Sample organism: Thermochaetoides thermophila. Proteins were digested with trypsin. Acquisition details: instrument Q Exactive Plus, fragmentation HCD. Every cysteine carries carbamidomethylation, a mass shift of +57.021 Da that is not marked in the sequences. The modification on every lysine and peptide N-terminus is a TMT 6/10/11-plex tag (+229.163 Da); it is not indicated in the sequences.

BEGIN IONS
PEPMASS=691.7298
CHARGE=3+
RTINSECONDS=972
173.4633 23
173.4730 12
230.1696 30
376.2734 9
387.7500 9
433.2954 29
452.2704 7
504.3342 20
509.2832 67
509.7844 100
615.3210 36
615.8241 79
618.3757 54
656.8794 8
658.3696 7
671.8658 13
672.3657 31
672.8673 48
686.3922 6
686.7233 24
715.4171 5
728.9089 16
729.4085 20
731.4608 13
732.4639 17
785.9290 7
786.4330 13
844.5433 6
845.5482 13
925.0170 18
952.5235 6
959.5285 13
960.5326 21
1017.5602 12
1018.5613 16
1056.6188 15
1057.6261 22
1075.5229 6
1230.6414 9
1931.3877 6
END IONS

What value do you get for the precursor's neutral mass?
That works out to 2072.168 Da: (m/z − 1.00728) × 3.

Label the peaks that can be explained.
376.2734 y1 | 433.2954 y2 | 504.3342 y3 | 618.3757 y4 | 731.4608 y5 | 844.5433 y6 | 1056.6188 y8 | 1017.5602 b5 | 509.2832 b5++ | 615.3210 b7++ | 671.8658 b8++ | 230.1696 whole tag

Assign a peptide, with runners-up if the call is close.
KGEEDPDLINAGK (99%)

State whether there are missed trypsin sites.
Missed after K1; count 1.

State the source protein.
Succinyl-CoA:3-ketoacid-coenzyme A transferase (CTHT_0017510, G0S2K1, Chaetomium thermophilum), residues 363 to 375.